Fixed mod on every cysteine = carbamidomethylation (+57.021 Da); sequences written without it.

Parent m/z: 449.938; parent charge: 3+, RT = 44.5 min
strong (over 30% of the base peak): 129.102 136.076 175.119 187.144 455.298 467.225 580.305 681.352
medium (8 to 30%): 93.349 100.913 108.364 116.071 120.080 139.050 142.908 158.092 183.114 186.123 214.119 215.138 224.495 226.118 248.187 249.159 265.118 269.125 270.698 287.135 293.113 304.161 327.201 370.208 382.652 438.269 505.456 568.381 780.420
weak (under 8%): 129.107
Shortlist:
  LKNVLVTLYER - 98%
Modified residues: none
Formula: C62H106N16O17
Matched intensity: 72%
Backbone bonds with an ion: 7 of 10
Source protein: SPARC (Sparc, P16975)
Protein positions: 169-179
Neutral mass: 1346.792 Da
Termini: one end was not made by the enzyme
Stretches of unproven order: L1-V4
Annotated peaks:
* 136.076 = Y immonium
* 158.092 = y1-NH3+
* 175.119 = y1+
* 186.123 = int(NV-CO)
* 187.144 = int(TL-CO)
* 214.119 = int(NV)
* 215.138 = int(TL)
* 265.118 = int(YE-CO)
* 287.135 = y2-NH3+
* 293.113 = int(YE)
* 304.161 = y2+
* 327.201 = int(NVL)
* 438.269 = b4-NH3+
* 455.298 = b4+
* 467.225 = y3+
* 568.381 = b5+
* 580.305 = y4+
* 681.352 = y5+
* 780.420 = y6+

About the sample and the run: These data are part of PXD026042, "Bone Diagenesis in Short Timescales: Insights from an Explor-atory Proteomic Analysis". organism=Rattus rattus. Conditions of this sample: material: limb bone; extract: acid-insoluble guanidine hydrochloride extract. Protease: trypsin. The instrument used was Q Exactive HF.